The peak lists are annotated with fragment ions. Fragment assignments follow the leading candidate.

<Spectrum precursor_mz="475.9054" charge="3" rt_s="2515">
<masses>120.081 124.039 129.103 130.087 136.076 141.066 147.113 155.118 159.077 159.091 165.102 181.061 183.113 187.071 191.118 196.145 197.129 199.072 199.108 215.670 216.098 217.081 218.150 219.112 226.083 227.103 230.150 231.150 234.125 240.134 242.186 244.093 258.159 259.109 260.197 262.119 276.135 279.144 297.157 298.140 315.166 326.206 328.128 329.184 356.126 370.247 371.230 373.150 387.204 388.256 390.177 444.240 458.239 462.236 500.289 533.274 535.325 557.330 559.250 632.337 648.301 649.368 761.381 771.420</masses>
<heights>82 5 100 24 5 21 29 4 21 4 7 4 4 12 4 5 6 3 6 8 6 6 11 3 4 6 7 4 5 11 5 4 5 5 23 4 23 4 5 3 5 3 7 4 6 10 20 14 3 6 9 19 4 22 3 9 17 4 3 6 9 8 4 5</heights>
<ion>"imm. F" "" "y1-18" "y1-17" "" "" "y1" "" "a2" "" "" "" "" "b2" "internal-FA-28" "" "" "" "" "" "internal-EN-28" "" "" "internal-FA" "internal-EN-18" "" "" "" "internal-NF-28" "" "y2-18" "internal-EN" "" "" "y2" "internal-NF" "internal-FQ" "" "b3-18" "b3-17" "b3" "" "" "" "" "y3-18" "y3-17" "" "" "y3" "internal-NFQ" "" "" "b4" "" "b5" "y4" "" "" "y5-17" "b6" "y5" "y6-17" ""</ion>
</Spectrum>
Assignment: GEKFADENFQLK (0.99)
Chemical formula: C64H96N16O21; Calculated mass: 1424.6936 Da; Error: +0.5 ppm; Matched intensity: 69%; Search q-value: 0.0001; Neutral mass: 1424.694 Da; Termini: one end was not made by the enzyme; Residues whose order the peaks leave open: G1-E2

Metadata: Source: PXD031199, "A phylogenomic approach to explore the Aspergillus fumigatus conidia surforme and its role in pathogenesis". Digested with trypsin. The data come from Q Exactive HF.